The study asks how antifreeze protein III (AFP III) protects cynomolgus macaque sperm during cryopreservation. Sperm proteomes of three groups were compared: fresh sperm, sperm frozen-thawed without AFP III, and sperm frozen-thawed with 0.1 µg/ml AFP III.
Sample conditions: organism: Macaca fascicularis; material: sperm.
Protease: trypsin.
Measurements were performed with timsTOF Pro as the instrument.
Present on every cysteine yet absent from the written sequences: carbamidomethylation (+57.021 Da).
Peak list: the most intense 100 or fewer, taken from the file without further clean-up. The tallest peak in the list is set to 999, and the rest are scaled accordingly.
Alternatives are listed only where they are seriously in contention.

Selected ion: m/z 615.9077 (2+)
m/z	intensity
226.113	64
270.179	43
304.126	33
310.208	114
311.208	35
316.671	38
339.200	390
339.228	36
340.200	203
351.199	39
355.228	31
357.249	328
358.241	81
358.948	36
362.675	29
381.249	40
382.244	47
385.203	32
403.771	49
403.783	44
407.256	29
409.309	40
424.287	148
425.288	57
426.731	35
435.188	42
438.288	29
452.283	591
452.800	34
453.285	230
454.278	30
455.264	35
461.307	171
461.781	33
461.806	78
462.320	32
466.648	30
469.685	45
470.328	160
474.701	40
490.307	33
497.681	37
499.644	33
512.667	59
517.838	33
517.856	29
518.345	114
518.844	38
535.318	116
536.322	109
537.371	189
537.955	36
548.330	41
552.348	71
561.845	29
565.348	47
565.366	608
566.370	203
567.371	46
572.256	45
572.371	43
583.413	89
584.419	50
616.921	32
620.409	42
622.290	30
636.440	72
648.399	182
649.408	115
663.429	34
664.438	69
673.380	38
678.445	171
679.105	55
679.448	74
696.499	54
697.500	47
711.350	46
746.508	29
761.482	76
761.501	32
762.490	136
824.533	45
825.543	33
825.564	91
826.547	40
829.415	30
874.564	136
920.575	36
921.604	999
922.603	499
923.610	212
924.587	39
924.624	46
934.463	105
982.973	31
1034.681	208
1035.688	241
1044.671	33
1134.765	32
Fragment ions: 357.249 y3, 470.328 y4, 583.413 y5, 696.499 y6, 921.604 y8, 461.307 y8++, 1034.681 y9, 517.856 y9++, 310.208 b3, 407.256 b4, 535.318 b5, 648.399 b6, 761.501 b7, 874.564 b8, 452.800 y8-NH3++, 620.409 a6, 339.200 internal-LPQ, 355.228 internal-QLI, 452.283 internal-LPQL, 565.366 internal-PQLII, 340.200 internal-LPQ M+1, 453.285 internal-LPQL M+1, 461.806 y8++ M+1, 566.370 internal-PQLII M+1, 567.371 internal-PQLII M+2, 584.419 y5 M+1, 649.408 b6 M+1, 697.500 y6 M+1, 922.603 y8 M+1, 923.610 y8 M+2, 1035.688 y9 M+1
Candidate peptides:
#1 PVLPQLIIPIK | possible, 50%
#2 PVIPQLIIPIK | possible, 50%
Leucine and isoleucine cannot be told apart here.
Neutral mass: 1229.801 Da